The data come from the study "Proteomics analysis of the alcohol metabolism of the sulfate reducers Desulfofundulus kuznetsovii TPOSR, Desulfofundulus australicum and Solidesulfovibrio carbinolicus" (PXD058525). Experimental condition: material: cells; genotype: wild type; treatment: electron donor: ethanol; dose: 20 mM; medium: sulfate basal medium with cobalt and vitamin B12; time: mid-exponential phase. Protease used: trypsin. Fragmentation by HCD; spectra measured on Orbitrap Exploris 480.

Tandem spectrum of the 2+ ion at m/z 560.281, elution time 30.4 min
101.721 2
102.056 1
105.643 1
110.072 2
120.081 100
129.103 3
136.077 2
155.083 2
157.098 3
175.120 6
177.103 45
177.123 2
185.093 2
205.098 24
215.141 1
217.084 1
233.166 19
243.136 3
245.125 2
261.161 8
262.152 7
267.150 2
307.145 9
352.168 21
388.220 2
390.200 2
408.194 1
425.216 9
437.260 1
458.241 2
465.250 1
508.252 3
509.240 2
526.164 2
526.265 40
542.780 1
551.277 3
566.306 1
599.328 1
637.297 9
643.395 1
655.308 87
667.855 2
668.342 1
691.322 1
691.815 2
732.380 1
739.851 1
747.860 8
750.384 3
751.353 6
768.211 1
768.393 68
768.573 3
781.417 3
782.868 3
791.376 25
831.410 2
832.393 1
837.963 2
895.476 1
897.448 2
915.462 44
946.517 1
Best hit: GFFLETYSR
Est. probability: 99%
Modifications: none
Chemical formula: C53H74N12O15
Matched intensity: 83%
Bond coverage: 7 of 8
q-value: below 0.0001
Protein: dTDP-4-dehydrorhamnose 3,5-epimerase (rfbC, A0A4P6HKZ6)
Residues: 24-32
Measured neutral mass: 1118.547 Da
Stretches of unproven order: G1-F2
Fragment ions:
175.120  y1+
262.152  y2+
425.216  y3+
526.265  y4+
655.308  y5+
768.393  y6+
915.462  y7+
205.098  b2+
352.168  b3+
465.250  b4+
245.125  y2-NH3+
408.194  y3-NH3+
508.252  y4-H2O+
509.240  y4-NH3+
637.297  y5-H2O+
750.384  y6-H2O+
897.448  y7-H2O+
177.103  a2+
437.260  a4+
551.277  parent-H2O++
215.141  internal LE-CO
233.166  internal FL-CO
243.136  internal LE
261.161  internal FL
102.056  Imm-E
120.081  Imm-F
136.077  Imm-Y